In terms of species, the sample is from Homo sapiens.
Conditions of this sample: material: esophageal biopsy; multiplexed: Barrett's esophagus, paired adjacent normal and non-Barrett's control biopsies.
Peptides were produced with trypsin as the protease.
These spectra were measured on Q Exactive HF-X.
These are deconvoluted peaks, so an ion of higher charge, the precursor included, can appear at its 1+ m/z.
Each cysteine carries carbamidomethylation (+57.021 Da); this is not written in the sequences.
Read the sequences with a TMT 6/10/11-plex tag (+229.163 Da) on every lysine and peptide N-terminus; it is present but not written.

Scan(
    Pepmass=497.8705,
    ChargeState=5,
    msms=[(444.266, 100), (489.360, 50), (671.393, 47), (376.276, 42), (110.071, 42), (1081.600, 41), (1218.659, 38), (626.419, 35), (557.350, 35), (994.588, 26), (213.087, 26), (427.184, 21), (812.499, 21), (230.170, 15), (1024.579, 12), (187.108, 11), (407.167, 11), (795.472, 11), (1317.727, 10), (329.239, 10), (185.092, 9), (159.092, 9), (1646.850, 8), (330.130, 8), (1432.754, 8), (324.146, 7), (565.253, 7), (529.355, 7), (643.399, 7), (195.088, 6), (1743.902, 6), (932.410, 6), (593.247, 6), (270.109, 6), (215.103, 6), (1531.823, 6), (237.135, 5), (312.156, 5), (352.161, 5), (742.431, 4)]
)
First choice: VDINAPDVDVHGPDWHLK
Estimated probability: 0.99
Other possibilities: none close
PTMs: only the fixed ones
Elemental formula: C107[13C]8H175N27[15N]2O32
Precursor error: -0.2 ppm
Cleavages seen: 16 of 17
Protein match: Neuroblast differentiation-associated protein AHNAK (AHNAK, Q09666)
Residues: 3584-3601
Taxon: Homo sapiens
Precursor neutral mass: 2484.316 Da
Ions assigned: 444.266 [b2], 489.360 [y2], 671.393 [b4], 376.276 [y1], 110.071 [immonium H], 1081.600 [y7], 1218.659 [y8], 626.419 [y3], 557.350 [b3], 213.087 [internal-PD], 427.184 [internal-PDVD], 812.499 [y4], 230.170 [cleaved tag], 1024.579 [y6], 187.108 [internal-DV-CO], 407.167 [internal-HGPD], 795.472 [y4-NH3], 1317.727 [y9], 329.239 [b1], 185.092 [internal-PD-CO], 159.092 [immonium W], 1646.850 [y12], 330.130 [internal-DVD], 1432.754 [y10], 324.146 [internal-WH], 529.355 [a3], 643.399 [a4], 195.088 [internal-HG], 1743.902 [y13], 270.109 [internal-GPD], 215.103 [internal-DV], 1531.823 [y11], 237.135 [internal-VH], 312.156 [internal-PDV], 352.161 [internal-DVH], 742.431 [b5]